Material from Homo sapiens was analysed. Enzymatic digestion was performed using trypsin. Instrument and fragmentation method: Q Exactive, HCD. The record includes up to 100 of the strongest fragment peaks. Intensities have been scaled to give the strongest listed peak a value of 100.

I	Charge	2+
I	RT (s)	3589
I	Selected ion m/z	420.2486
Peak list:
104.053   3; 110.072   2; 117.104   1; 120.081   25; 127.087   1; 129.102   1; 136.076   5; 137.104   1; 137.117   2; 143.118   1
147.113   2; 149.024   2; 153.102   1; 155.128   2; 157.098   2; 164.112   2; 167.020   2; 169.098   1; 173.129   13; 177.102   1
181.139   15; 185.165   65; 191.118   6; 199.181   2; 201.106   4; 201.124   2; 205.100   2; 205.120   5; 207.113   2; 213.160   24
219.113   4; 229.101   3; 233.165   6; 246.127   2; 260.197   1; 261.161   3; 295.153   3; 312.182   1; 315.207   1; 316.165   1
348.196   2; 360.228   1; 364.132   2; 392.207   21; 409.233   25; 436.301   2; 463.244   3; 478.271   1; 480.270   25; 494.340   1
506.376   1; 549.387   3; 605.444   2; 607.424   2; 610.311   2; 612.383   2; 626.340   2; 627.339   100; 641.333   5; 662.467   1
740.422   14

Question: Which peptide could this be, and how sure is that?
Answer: VLFAPMR[Label:13C(6)]
ID confidence: 99%
Could also be: none

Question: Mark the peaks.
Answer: imm(M) 104.053 | imm(F) 120.081 | y1-NH3 164.112 | internal AP 169.098 | y1 181.139 | a2 185.165 | internal FA-CO 191.118 | internal PM-CO 201.106 | b2 213.160 | internal FA 219.113 | internal PM 229.101 | internal LF-CO 233.165 | internal LF 261.161 | y2-NH3 295.153 | y2 312.182 | internal FAP 316.165 | b3 360.228 | y3-NH3 392.207 | y3 409.233 | y4-NH3 463.244 | y4 480.270 | y5-NH3 610.311 | y5 627.339 | y6 740.422